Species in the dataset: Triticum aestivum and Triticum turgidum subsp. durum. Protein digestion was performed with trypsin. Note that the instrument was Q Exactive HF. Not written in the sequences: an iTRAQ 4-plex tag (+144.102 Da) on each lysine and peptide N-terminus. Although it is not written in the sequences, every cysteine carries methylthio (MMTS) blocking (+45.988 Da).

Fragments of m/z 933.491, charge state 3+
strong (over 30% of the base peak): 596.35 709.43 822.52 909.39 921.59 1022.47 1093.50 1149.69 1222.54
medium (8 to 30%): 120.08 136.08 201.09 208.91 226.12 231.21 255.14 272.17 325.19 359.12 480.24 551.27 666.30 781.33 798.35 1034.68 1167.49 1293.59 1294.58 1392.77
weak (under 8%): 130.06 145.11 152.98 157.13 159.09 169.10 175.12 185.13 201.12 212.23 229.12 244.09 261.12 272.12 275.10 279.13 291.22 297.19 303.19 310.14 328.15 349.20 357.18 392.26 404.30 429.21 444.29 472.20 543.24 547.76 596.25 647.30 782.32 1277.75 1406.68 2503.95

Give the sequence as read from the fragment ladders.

The neutral mass of the precursor (m/z 933.491, 3+) is 2797.451 Da.

y series from the C-terminal end, starting value H2O + H+ (19.018):
y1 175.12: +156.10 = R
y2 272.17: +97.05 = P
y 596.35: +324.18 = a gap (residues unknown)
y 709.43: +113.08 = L/I
y 822.52: +113.09 = L/I
y 921.59: +99.07 = V
y 1034.68: +113.09 = L/I
y 1149.69: +115.01 = D
y 1277.75: +128.06 = a mass that would fit Q, or A + G
y 1392.77: +115.02 = D
Last y ion to MH+: 1405.69 = a gap (residues unknown)

Take a proton (1.007) as the start and read the b series from the N-terminus:
b2 349.20: +348.19 = a mass that would fit F + G, after taking off the terminal +144.10
b3 480.24: +131.04 = M
b4 551.27: +71.03 = A
b5 666.30: +115.03 = D
b6 781.33: +115.03 = D
b7 909.39: +128.06 = Q
b8 1022.47: +113.08 = L/I
b9 1093.50: +71.03 = A
b10 1222.54: +129.04 = E
b11 1293.59: +71.05 = A
b12 1406.68: +113.09 = L/I

These singly charged ions give only part of the sequence: <348.19>MADDQLAEALD<128.06>DLVLL<324.18>PR. L is written for L/I.

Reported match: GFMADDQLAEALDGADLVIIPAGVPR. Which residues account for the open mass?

[+144.1021]-GF accounts for the 348.19 gap (calc. 348.192).
GA accounts for the 128.06 gap (calc. 128.059).
PAGV accounts for the 324.18 gap (calc. 324.180).
Whole peptide: calculated 2797.444 Da, measured 2797.451.

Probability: 0.99
Annotated peaks: 822.52 (y8+), 1022.47 (b8+), 596.35 (y6+), 909.39 (b7+), 1093.50 (b9+), 921.59 (y9+), 1222.54 (b10+), 709.43 (y7+), 1149.69 (y11+), 1293.59 (b11+), 781.33 (b6+), 1034.68 (y10+), 666.30 (b5+), 272.17 (y2+), 1392.77 (y14+), 201.09 (int(AE)), 480.24 (b3+), 255.14 (y2-NH3+), 359.12 (int(DDQ)), 226.12 (int(PAG)), 551.27 (b4+), 325.19 (int(PAGV)), 120.08 (Imm-F), 244.09 (int(DQ)), 357.18 (int(DQL)), 1406.68 (b12+), 1277.75 (y13+), 175.12 (y1+), 229.12 (int(LD)), 472.20 (int(DDQL)), 185.13 (int(LA)), 145.11 (whole tag), 201.12 (int(LD-CO)), 349.20 (b2+), 157.13 (int(LA-CO)), 169.10 (int(PA)), 272.12 (int(AEA))